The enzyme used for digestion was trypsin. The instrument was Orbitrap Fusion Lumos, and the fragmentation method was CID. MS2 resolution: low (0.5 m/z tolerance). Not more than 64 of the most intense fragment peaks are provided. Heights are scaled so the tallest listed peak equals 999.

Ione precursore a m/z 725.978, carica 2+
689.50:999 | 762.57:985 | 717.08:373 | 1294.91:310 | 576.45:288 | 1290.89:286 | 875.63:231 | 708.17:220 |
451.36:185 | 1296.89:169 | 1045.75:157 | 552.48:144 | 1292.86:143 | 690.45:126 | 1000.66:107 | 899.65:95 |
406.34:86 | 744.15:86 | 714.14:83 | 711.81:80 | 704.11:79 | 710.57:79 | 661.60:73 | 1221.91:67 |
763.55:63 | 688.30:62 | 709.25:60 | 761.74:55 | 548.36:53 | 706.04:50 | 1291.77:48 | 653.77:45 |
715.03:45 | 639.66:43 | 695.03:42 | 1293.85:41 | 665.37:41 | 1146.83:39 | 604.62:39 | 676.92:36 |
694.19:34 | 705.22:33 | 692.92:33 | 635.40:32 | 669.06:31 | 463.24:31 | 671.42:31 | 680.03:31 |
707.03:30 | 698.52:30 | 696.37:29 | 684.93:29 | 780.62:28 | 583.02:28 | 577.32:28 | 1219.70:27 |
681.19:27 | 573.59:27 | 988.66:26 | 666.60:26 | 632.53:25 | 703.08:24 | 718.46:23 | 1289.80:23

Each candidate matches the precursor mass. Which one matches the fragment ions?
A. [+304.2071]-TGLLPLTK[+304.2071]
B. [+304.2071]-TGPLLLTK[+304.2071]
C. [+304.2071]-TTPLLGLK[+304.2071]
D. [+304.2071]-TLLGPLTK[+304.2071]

[+304.2071]-TGLLPLTK[+304.2071] (A). Matching b and y ions: 13 for A, 9 for B, 6 for C and 10 for D.

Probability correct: 0.99
Fragment assignments: 406.34: b1, 451.36: y1, 463.24: b2, 548.36: a3, 552.48: y2, 576.45: b3, 577.32: b3 13C, 665.37: y3, 671.42: b4-H2O, 689.50: b4, 690.45: b4 13C, 717.08: p-H2O++, 762.57: y4, 763.55: y4 13C, 875.63: y5, 899.65: b6, 988.66: y6, 1000.66: b7, 1045.75: y7